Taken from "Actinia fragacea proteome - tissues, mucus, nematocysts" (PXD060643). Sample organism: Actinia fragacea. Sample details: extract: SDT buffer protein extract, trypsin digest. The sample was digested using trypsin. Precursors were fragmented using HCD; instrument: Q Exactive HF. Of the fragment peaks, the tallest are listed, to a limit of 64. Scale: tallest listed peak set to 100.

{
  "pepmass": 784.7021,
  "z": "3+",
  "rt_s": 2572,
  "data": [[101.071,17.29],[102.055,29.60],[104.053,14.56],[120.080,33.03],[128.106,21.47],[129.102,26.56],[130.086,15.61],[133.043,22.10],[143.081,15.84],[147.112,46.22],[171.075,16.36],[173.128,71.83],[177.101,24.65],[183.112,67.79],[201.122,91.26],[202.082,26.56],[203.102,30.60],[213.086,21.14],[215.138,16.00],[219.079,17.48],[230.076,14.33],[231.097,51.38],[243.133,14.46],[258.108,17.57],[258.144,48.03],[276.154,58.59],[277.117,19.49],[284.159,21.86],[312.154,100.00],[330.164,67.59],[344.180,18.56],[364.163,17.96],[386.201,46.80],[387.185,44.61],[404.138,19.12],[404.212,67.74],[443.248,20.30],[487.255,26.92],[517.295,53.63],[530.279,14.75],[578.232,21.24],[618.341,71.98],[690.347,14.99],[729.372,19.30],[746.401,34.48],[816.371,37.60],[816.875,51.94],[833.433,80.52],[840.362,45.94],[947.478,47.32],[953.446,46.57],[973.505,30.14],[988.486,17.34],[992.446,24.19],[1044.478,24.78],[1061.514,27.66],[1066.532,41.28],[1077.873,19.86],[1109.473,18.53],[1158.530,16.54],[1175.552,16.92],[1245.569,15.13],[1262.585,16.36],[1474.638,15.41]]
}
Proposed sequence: VTELSMSLNDSNNNSQTLQEK (confidence 0.99)
Mods: none; Precursor mass error: -2.8 ppm; Share of listed intensity explained: 70%
Fragment matches:
mz,ion
147.11,y1 +K
276.15,y2 +E
404.21,y3 +Q
517.30,y4 +L
618.34,y5 +T
746.40,y6 +Q
833.43,y7 +S
947.48,y8 +N
1061.51,y9 +N
1175.55,y10 +N
1262.59,y11 +S
201.12,b2 +VT
330.16,b3 +E
443.25,b4 +L
530.28,b5 +S
129.10,y1-H2O
130.09,y1-NH3
258.14,y2-H2O
386.20,y3-H2O
387.19,y3-NH3
729.37,y6-NH3
1158.53,y10-NH3
1245.57,y11-NH3
1474.64,y13-NH3
183.11,b2-H2O
312.15,b3-H2O
173.13,a2
202.08,internal SN
203.10,internal TE-CO
213.09,internal TE-H2O
215.14,internal TL
219.08,internal SM
230.08,internal ND
231.10,internal TE
243.13,internal EL
258.11,internal QE
344.18,internal TEL
101.07,Imm-Q
102.06,Imm-E
104.05,Imm-M